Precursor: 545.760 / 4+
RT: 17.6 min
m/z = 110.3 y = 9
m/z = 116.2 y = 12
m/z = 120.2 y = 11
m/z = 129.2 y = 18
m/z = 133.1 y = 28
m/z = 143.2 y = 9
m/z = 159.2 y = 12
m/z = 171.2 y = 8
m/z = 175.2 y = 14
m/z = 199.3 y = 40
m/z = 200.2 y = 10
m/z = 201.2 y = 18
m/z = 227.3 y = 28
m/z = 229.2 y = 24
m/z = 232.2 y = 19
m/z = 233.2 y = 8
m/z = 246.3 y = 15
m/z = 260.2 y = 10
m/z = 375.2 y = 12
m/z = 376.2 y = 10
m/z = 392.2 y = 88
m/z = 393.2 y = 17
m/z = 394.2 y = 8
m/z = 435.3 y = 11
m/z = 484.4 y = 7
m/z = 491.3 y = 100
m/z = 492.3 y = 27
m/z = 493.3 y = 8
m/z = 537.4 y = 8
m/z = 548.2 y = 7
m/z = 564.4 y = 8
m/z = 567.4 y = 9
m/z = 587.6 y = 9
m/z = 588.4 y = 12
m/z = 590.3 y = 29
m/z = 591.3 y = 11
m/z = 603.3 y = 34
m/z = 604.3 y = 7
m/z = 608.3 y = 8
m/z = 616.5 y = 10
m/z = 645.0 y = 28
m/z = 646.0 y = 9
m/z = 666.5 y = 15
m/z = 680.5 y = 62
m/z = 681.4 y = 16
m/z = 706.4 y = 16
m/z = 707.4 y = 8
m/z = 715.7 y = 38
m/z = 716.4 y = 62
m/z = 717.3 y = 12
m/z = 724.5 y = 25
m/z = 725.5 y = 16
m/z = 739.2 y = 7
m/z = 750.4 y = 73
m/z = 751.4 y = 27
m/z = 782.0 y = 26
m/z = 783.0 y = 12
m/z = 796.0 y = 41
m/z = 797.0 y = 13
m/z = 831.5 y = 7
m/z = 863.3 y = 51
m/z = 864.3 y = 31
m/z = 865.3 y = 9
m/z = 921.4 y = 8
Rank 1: LLDEHMVQAHGGAAC(cam)VVC(cam)GR (near certain, 99%)
Modified residues: carbamidomethylation on C15 and carbamidomethylation on C18
Calculated mass: 2179.0085 Da
Backbone bonds with an ion: 10 of 19
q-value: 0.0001
Protein match: LD35215p (Dmel\CG2129, Q9W3J4)
Position in protein: 282-301
Neutral mass: 2179.011 Da
Stretches of unproven order: D3-G11
Fragment ions: 491.3 y4 | 392.2 y3 | 750.4 y6 | 680.5 b13++ | 796.0 b15++ | 199.3 a2 | 715.7 b14++ | 590.3 y5 or b5-H2O | 645.0 b12++ | 227.3 b2 | 751.4 y6 13C | 492.3 y4 13C | 232.2 y2 | 393.2 y3 13C | 246.3 y4++ | 175.2 y1 | 375.2 y3-NH3 | 616.5 b11++ | 110.3 imm H

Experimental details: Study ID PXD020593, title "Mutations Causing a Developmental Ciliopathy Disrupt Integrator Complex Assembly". The study covers Drosophila melanogaster and Homo sapiens. The sample: strain: S2. Digestion protease: trypsin. Acquisition was done on Orbitrap Fusion. Fragment masses are of low resolution, good to about 0.5 m/z.